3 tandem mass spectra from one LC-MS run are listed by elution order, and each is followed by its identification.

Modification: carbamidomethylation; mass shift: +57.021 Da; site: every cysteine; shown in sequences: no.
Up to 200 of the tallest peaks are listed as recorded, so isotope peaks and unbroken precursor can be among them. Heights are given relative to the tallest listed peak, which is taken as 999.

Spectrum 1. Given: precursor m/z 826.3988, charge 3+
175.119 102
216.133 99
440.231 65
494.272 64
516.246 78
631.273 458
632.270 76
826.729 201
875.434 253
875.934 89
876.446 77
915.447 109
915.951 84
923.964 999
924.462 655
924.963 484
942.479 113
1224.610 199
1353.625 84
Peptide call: SKGGADDPPGGGKEGPQGSVTASGAHR [high]
PTMs: none
Theoretical neutral mass: 2476.1691 Da
Error: +2.2 ppm
Share of listed intensity explained: 92%
Interpreted peaks:
- y20++, 923.964
- y20++ M+1, 924.462
- y20++ M+2, 924.963
- b7, 631.273
- y19++, 875.434
- y13, 1224.610
- y10, 942.479
- y20-NH3++, 915.447
- y1, 175.119
- b2, 216.133
- y19++ M+1, 875.934
- y20-NH3++ M+1, 915.951
- y14, 1353.625
- b6, 516.246
- y4, 440.231
- int. PPGGGK, 494.272

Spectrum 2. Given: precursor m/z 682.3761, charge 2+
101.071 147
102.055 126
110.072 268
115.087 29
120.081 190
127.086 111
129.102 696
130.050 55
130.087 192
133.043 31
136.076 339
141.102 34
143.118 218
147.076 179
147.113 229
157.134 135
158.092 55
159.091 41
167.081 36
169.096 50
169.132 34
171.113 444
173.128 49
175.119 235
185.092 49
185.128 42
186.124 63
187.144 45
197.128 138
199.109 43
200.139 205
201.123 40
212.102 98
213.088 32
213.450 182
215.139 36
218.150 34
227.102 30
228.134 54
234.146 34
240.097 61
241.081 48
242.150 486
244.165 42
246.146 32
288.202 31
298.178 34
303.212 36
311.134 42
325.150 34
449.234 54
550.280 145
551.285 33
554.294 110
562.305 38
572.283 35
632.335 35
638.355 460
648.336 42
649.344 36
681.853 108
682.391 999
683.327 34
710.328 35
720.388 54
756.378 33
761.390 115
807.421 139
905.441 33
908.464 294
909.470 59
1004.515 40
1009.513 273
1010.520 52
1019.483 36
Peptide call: GLALTTSAVTNTSK [very high]
PTMs: none
Theoretical neutral mass: 1362.7355 Da
Error: +1.6 ppm
Share of listed intensity explained: 37%
Interpreted peaks:
- y1-H2O, 129.102
- b3, 242.150
- b2, 171.113
- y9, 908.464
- y10, 1009.513
- y1, 147.113
- a2, 143.118
- y1-NH3, 130.087
- y5, 550.280
- y8, 807.421
- y9 M+1, 909.470
- y7, 720.388
- y4, 449.234
- y10 M+1, 1010.520
- y2, 234.146
- y5 M+1, 551.285

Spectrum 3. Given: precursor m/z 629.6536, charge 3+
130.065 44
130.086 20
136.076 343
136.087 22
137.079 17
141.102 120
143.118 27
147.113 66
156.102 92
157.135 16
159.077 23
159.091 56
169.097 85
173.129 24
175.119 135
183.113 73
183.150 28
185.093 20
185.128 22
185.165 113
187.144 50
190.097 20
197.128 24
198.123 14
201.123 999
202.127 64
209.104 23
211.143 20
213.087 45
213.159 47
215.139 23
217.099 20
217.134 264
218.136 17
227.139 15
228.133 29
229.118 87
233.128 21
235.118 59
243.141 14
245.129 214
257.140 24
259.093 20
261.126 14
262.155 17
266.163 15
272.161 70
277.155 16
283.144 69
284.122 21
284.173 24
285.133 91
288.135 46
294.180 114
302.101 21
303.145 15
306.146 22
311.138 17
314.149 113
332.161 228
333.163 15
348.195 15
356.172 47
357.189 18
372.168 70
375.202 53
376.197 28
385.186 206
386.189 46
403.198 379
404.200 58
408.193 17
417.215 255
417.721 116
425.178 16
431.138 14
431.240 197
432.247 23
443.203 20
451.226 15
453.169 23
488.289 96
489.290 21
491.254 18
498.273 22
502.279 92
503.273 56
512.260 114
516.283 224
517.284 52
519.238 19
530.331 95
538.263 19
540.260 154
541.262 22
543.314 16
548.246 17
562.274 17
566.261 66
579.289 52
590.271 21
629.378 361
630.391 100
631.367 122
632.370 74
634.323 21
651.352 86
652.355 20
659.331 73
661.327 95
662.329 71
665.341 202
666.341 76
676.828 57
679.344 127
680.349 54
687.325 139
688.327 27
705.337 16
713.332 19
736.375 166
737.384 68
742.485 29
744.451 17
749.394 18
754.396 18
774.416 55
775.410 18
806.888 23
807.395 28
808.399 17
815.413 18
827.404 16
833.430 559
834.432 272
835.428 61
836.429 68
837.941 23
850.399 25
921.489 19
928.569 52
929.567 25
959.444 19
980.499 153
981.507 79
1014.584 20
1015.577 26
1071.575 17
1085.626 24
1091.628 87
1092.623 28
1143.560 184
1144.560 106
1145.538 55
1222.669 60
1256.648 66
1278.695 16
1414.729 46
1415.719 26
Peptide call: DIPFSAIYFPAYAHFK [very high]
PTMs: none
Theoretical neutral mass: 1885.9403 Da
Error: -0.7 ppm
Share of listed intensity explained: 54%
Interpreted peaks:
- a2, 201.123
- y7, 833.430
- int. PFSA, 403.198
- imm Y, 136.076
- y7 M+1, 834.432
- y7++, 417.215
- int. PFS, 332.161
- int. PFSAI, 516.283
- y5, 665.341
- y3, 431.240
- y9, 1143.560
- y6, 736.375
- int. PAYAH, 540.260
- y8, 980.499
- int. PAYAHF, 687.325
- int. PFSAIY, 679.344
- y2, 294.180
- int. PFS-H2O, 314.149
- y9 M+1, 1144.560
- y4, 502.279
- b2, 229.118
- y8 M+1, 981.507
- y5 M+1, 666.341
- int. YAH, 372.168
- int. SAI, 272.161
- y6 M+1, 737.384
- y1, 147.113
- y10, 1256.648
- a2 M+1, 202.127
- y7 M+2, 835.428
- int. PFSA M+1, 404.200
- int. PFSAIY M+1, 680.349
- int. PFSAI M+1, 517.284
- int. AHF, 356.172
- int. FSA-H2O, 288.135
- y12, 1414.729
- int. PAYAHF M+1, 688.327
- y3 M+1, 432.247
- int. PAYAH M+1, 541.262
- int. FSA, 306.146
- y1-NH3, 130.086
- int. AYAH, 443.203
- int. YAHF, 519.238
- imm Y M+1, 137.079
- int. YFP, 408.193
- y2-NH3, 277.155
- int. PFS M+1, 333.163

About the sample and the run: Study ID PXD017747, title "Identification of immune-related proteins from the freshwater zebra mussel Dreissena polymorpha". Biological source: Dreissena polymorpha. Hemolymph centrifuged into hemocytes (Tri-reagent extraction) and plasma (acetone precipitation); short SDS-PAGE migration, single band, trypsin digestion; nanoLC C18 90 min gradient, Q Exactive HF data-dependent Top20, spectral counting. The protease here was trypsin. These spectra were measured on Q Exactive HF.